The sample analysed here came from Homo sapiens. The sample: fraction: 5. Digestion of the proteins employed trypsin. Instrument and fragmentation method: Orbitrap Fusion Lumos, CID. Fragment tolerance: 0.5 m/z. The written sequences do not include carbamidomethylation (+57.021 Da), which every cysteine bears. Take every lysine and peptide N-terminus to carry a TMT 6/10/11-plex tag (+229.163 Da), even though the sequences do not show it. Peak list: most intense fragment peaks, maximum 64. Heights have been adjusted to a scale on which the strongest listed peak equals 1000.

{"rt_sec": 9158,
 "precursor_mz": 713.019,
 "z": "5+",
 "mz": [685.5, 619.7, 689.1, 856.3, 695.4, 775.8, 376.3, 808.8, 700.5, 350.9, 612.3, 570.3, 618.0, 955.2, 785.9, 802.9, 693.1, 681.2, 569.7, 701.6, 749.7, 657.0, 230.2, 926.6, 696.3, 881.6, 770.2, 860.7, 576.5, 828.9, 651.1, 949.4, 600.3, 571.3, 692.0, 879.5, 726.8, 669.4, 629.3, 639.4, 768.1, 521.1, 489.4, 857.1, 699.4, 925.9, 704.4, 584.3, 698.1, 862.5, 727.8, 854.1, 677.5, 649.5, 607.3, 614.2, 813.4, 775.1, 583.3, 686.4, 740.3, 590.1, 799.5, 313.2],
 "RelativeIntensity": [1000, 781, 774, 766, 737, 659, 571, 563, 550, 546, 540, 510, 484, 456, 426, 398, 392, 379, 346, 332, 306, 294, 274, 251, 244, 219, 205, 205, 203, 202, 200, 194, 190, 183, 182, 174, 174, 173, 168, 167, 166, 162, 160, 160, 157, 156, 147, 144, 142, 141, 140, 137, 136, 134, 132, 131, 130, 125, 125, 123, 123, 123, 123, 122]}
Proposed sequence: NLISPDLGVVFLNVPENLKNPEPNIK
Probability: 0.99
Modifications: only the fixed ones
Calculated mass: 3560.0586 Da
Cleavages seen: 10 of 25
Protein: Microtubule-associated protein 1B (MAP1B, P46821)
Measured neutral mass: 3560.059 Da
Labelled peaks:
y4 2+	350.9
y1	376.3
y2	489.4
b3	570.3
b3 isotope	571.3
b4-H2O	639.4
y14 3+	689.1
y8 2+	699.4
y4	700.5
y16 3+	775.8
y17 3+	808.8
b14 2+	856.3
y6	926.6